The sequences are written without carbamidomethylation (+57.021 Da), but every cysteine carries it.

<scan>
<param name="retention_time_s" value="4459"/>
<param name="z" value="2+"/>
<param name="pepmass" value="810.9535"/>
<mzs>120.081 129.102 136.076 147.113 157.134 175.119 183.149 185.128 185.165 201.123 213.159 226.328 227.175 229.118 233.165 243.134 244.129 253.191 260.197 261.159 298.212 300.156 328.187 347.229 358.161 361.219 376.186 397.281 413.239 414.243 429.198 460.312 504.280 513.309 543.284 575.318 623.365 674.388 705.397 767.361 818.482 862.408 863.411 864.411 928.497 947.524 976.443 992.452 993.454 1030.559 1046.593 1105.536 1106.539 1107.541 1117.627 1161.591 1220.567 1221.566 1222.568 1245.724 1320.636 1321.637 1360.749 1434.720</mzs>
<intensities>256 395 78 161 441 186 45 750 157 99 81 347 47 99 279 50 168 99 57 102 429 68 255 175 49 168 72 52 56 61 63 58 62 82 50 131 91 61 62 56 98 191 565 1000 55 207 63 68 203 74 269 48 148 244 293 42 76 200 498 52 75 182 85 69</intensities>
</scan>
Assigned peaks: y1 +K 147.113; y2 +L 260.197; y3 +S 347.229; y4 +I 460.312; y6 +NM 705.397; y7 +L 818.482; y8 +E 947.524; y9 +V 1046.593; y10 +A 1117.627; y11 +K 1245.724; y11²⁺ 623.365; y12 +D 1360.749; b2 +FL 261.159; b3 +D 376.186; b4 +K 504.280; b5 +A 575.318; b6 +V 674.388; b9 +ELN 1030.559; b10 +M 1161.591; y1-H2O 129.102; a2 233.165; internal AVE 300.156; internal AVEL 413.239; imm(F) 120.081
Candidate sequences:
#1 FLDKAVELNMISLK (0.99)
Modifications: none
Monoisotopic mass: 1619.8957 Da
Precursor mass error: -2.0 ppm
Bond coverage: 12 of 13
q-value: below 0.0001
Precursor neutral mass: 1619.892 Da

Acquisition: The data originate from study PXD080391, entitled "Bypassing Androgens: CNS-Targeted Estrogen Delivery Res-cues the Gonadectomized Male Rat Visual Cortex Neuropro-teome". The sample under study is from Rattus norvegicus. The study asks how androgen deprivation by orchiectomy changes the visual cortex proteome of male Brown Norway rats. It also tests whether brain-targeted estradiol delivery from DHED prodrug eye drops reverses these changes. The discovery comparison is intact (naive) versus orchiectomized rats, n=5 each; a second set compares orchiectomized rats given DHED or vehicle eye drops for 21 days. Sample conditions: strain: Brown Norway; material: visual cortex. The protease here was trypsin. Spectra were acquired on Orbitrap Exploris 480.